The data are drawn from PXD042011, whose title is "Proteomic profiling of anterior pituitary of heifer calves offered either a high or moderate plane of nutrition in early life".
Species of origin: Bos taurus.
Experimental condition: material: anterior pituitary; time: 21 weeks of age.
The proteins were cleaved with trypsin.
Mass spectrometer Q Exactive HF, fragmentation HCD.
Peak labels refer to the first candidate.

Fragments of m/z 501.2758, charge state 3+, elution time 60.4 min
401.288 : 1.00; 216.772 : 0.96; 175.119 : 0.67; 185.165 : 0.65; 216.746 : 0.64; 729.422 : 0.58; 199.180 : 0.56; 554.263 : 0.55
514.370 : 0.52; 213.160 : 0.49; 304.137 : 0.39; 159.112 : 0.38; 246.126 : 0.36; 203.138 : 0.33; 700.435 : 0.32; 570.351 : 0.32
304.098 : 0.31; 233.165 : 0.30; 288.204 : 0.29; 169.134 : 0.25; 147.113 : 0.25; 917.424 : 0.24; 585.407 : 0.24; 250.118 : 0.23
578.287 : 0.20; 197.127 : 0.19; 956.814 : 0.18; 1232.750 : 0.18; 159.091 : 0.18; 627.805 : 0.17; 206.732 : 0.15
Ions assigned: 175.119 is y1 +R | 288.204 is y2 +L | 401.288 is y3 +I | 514.370 is y4 +I | 585.407 is y5 +A | 700.435 is y6 +D | 554.263 is b5 | 917.424 is b8 +FTD
Putative peptide: GQRPDFTDAIILR
Reliability: 99%
Chemical formula: C66H108N20O20
Precursor error: +0.5 ppm
Explained intensity: 32%
Cleavages seen: 7 of 12
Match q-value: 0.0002
Species: Bos taurus
Residues the ladder does not order: G1-D5, F6-T7